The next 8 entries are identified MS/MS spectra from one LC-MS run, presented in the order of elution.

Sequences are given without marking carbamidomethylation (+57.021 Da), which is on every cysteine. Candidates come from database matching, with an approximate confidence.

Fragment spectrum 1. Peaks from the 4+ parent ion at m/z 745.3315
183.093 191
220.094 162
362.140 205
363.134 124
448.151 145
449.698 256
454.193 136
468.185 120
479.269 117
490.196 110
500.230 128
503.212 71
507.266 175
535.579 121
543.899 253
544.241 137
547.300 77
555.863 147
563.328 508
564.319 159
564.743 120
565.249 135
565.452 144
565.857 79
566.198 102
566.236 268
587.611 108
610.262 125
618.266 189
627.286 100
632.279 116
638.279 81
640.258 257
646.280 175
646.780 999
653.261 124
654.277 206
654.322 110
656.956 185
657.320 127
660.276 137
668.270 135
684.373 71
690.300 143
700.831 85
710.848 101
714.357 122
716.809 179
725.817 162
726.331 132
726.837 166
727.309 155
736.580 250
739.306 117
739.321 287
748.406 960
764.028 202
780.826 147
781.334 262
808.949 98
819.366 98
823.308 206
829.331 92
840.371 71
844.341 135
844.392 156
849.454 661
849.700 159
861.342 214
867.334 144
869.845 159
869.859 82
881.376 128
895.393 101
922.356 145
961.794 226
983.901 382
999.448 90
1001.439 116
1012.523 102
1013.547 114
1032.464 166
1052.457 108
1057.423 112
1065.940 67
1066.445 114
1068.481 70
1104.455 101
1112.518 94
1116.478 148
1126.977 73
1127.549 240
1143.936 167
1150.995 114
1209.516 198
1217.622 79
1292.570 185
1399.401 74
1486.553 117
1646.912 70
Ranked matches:
#1 RHCAEPFTEYWTCIDYTGQQLFR	very strong
Monoisotopic mass: 2977.3276 Da | Matched intensity: 34% | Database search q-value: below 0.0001
Ions assigned: 748.406 = y6, 849.454 = y7, 563.328 = y4, 983.901 = b15^2, 739.321 = b11^2, 781.334 = b12-NH3^2, 449.698 = b7^2, 1127.549 = y9, 861.342 = b13-NH3^2, 654.277 = b5, 646.280 = b10^2, 1032.464 = y16-NH3^2, 844.392 = y13^2, 780.826 = b12-H2O^2, 454.193 = b3, 565.249 = b9^2 13C, 500.230 = b8^2, 881.376 = b7-NH3, 564.743 = b9^2, 490.196 = internal TCID, 1012.523 = y8, 999.448 = b8, 700.831 = y11^2, 869.859 = b13^2, 638.279 = internal PFTEY

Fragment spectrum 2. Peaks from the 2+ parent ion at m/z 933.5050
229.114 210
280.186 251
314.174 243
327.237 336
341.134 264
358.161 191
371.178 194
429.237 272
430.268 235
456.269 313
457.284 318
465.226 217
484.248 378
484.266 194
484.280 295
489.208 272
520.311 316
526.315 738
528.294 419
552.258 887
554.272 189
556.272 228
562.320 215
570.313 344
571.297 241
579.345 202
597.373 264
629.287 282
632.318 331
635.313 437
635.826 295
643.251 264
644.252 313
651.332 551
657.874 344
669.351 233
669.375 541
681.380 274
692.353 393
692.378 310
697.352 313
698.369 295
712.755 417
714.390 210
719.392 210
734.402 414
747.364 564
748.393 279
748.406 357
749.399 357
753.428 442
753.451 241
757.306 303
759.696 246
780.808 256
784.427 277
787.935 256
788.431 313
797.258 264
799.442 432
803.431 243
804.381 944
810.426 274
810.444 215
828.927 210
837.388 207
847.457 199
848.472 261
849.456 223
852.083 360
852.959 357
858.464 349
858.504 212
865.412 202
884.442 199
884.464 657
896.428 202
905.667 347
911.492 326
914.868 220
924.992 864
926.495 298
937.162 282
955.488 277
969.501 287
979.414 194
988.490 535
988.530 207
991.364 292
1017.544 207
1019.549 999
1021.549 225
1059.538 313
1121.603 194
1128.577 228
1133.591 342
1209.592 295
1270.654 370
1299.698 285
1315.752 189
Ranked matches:
#1 DLAALLHDGIPVVSSSSGK	very strong
Monoisotopic mass: 1864.9894 Da | Matched intensity: 21% | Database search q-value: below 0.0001
Ions assigned: 1019.549 = b10, 552.258 = y6, 924.992 = p-NH3^2, 651.332 = y7, 635.313 = y13^2, 748.406 = y15^2, 657.874 = b13^2, 788.431 = b16^2, 692.378 = b14-H2O^2, 484.280 = b5, 849.456 = b8, 465.226 = y5, 810.444 = y17-H2O^2, 229.114 = b2, 1017.544 = y11, 579.345 = b6-H2O, 847.457 = y9

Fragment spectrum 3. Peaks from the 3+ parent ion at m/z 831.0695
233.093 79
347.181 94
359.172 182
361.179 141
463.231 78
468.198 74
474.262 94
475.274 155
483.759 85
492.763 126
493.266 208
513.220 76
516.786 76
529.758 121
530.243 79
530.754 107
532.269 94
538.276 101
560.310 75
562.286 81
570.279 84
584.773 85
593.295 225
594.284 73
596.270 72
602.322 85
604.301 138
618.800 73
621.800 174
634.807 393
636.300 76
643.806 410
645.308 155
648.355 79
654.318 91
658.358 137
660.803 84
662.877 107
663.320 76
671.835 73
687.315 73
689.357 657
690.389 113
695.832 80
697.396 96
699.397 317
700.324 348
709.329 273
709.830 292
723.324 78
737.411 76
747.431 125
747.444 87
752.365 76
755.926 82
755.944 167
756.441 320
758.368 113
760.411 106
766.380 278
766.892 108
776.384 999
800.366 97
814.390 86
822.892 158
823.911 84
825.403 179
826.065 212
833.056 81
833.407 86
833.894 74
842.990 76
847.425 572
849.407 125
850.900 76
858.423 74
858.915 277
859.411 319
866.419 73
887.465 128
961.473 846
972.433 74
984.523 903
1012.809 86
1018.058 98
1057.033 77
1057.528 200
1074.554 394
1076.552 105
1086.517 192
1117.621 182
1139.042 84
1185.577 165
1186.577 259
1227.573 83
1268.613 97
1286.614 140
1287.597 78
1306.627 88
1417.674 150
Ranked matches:
#1 VDLQHLCGYVTMLNASSQLADR	very strong
Monoisotopic mass: 2490.1995 Da | Matched intensity: 50% | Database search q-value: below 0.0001
Ions assigned: 776.384 = y7, 961.473 = y9, 689.357 = y6, 847.425 = y8, 643.806 = b11^2, 1074.554 = y10, 634.807 = b11-H2O^2, 700.324 = b12-H2O^2, 709.830 = b12^2 13C, 709.329 = b12^2, 593.295 = b5, 1057.528 = y10-NH3, 1086.517 = b9, 359.172 = internal MLN, 825.403 = p-NH3^3, 1185.577 = b10, 822.892 = b14^2, 645.308 = y12-NH3^2, 1417.674 = b12, 361.179 = y3, 1286.614 = b11, 849.407 = b7-NH3, 758.368 = y7-H2O, 1268.613 = b11-H2O, 474.262 = y4, 1306.627 = y12, 814.390 = b14-NH3^2, 602.322 = y5, 584.773 = b10-NH3^2, 1139.042 = y20^2, 233.093 = internal TM, 1057.033 = b19-H2O^2, 468.198 = internal HLCG, 858.423 = b15^2, 594.284 = y11-H2O^2, 866.419 = b7

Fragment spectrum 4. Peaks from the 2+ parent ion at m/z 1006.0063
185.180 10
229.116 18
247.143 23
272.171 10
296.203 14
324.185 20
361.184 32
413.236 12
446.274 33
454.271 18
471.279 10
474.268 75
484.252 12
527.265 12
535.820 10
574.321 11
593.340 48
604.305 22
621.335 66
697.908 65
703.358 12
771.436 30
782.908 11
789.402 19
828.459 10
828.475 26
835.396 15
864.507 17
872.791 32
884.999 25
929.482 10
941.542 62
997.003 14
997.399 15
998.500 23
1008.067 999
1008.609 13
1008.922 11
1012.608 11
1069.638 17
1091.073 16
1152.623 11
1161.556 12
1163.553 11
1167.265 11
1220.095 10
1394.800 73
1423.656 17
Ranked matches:
#1 EVLVFDFGSEVYVWHGK	strong
Monoisotopic mass: 2009.9887 Da | Matched intensity: 6% | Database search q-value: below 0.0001
Ions assigned: 324.185 = b3-H2O, 789.402 = y6, 229.116 = b2, 1423.656 = y12, 835.396 = y14^2, 527.265 = y4, 1161.556 = y10, 703.358 = b6

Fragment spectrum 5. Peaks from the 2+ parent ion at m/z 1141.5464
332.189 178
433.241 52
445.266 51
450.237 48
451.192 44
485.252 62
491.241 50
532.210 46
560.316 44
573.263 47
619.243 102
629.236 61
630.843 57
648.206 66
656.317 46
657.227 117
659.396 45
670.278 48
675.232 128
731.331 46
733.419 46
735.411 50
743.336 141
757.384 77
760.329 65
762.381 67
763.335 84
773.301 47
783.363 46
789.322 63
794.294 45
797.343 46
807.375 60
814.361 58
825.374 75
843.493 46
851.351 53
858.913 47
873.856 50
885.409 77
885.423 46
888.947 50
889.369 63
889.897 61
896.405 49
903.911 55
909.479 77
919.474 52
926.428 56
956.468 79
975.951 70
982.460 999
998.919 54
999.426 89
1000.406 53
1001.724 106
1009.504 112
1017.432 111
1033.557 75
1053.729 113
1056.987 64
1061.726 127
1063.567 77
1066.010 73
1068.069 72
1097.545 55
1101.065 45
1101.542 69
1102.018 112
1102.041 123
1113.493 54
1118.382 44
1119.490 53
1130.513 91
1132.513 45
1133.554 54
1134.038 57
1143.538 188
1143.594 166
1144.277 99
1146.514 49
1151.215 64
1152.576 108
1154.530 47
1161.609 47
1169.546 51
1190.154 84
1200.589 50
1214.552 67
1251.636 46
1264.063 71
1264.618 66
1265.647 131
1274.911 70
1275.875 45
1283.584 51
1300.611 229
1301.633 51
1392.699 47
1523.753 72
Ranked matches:
#1 GINDCDLTQLGIPAAEEYFR	strong
Monoisotopic mass: 2281.0685 Da | Matched intensity: 33% | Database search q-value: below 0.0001
Ions assigned: 982.460 = y8, 1300.611 = b12, 743.336 = y5, 1265.647 = y11, 675.232 = b6, 657.227 = b6-H2O, 1017.432 = b9, 1152.576 = y10, 1130.513 = b10, 999.426 = b9-H2O, 885.409 = y7, 889.369 = b8, 485.252 = y3, 814.361 = y6, 1113.493 = b10-NH3, 1000.406 = b9-NH3, 1169.546 = b11-H2O, 1283.584 = b12-NH3, 797.343 = y6-NH3

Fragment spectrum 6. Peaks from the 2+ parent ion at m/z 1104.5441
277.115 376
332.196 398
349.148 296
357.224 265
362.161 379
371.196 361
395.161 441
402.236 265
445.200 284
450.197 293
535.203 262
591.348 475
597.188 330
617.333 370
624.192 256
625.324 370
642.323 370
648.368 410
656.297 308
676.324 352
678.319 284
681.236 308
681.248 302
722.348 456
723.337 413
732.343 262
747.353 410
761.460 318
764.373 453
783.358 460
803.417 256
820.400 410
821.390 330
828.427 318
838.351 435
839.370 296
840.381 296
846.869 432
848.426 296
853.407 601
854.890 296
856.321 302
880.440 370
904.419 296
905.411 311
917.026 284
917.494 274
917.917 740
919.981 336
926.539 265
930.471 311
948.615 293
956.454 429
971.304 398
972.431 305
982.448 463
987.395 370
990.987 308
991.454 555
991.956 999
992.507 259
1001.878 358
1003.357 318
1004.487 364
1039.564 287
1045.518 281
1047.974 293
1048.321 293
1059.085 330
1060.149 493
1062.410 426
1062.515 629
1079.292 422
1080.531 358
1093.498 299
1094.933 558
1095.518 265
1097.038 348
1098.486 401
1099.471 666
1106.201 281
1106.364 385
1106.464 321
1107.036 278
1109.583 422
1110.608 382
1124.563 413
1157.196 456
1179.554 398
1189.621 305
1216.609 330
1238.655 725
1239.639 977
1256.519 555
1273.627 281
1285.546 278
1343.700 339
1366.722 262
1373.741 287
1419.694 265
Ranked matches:
#1 LIFESCGYEANYLGSMLIK	strong
Monoisotopic mass: 2207.0643 Da | Matched intensity: 18% | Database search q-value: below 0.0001
Ions assigned: 991.956 = y17^2 13C, 917.917 = y16^2, 1238.655 = y11, 1099.471 = b9, 853.407 = y15^2, 991.454 = y17^2, 591.348 = y5, 982.448 = y17-H2O^2, 1109.583 = y10, 648.368 = y6, 761.460 = y7, 1095.518 = p-H2O^2, 732.343 = b6-H2O

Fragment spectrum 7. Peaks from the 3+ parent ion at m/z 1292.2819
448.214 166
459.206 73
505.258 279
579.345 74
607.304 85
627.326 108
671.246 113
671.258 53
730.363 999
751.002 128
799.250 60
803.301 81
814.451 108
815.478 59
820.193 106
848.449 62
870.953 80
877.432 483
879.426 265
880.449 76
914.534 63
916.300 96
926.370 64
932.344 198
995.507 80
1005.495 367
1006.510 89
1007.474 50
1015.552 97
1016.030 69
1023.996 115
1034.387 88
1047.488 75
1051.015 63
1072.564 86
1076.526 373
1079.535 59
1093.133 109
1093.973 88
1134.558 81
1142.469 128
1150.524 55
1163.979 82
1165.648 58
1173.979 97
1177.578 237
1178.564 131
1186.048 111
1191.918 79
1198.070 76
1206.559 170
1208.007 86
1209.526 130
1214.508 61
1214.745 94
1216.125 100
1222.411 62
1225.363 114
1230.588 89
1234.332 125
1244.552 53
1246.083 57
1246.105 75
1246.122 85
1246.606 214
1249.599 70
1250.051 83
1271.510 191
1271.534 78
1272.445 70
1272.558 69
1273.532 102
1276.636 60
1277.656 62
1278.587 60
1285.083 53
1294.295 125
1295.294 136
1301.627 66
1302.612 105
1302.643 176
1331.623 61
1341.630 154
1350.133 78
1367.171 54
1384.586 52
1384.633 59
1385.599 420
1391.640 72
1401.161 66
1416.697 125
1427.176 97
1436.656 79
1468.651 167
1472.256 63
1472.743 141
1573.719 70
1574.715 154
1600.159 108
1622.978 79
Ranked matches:
#1 VTEDENDEPIEIPSEDDGTVLLSTVTAQFPGACGLR	strong
Monoisotopic mass: 3873.8102 Da | Matched intensity: 35% | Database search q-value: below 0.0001
Ions assigned: 730.363 = y7, 877.432 = y8, 1076.526 = y10, 1005.495 = y9, 505.258 = y4, 1177.578 = y11, 1246.606 = y24^2 13C, 932.344 = b8, 1302.643 = y25^2, 448.214 = internal TAQF, 1142.469 = b10, 671.246 = b6-NH3, 803.301 = b7, 1271.534 = b11, 1246.105 = y24^2, 1472.256 = y28^2, 1276.636 = y12, 1384.633 = b12, 1367.171 = y26^2

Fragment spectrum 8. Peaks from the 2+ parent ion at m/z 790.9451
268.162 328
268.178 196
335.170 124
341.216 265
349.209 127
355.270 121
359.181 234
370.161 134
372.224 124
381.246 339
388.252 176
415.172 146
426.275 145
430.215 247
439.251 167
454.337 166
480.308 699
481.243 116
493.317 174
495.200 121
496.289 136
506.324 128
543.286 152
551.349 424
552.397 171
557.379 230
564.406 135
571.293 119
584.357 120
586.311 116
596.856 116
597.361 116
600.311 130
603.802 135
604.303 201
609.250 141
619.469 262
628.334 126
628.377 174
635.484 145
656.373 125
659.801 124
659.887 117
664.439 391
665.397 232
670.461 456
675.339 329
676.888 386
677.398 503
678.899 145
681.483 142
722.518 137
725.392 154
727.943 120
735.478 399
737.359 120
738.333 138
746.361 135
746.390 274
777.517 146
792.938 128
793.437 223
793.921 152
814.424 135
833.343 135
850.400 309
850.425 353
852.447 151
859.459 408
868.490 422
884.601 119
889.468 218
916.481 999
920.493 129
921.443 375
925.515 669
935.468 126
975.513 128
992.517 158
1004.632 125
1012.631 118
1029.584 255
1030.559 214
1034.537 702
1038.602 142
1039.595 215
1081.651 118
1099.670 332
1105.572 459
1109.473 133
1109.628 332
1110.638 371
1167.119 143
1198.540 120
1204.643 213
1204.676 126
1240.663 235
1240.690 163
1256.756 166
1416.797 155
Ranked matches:
#1 LNLMALGGFLYQLK	strong
Monoisotopic mass: 1579.8796 Da | Matched intensity: 15% | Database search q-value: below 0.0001
Ions assigned: 925.515 = y8, 868.490 = y7, 1110.638 = y10 13C, 1109.628 = y10, 341.216 = b3, 1240.663 = y11, 1030.559 = b10, 388.252 = y3, 628.377 = a6, 543.286 = b5, 1038.602 = y9, 656.373 = b6
Likely also present: LLPLLLGLAAGSDLGR, 2+, precursor 789.98. Ions: 604.303 = y6, 675.339 = y7, 859.459 = y9, 916.481 = y10

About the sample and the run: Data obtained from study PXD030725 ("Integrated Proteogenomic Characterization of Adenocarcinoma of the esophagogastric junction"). Sample: Homo sapiens. Recorded for this sample: material: esophagogastric junction tissue. Proteins were cut into peptides with trypsin. The instrument was autoflex.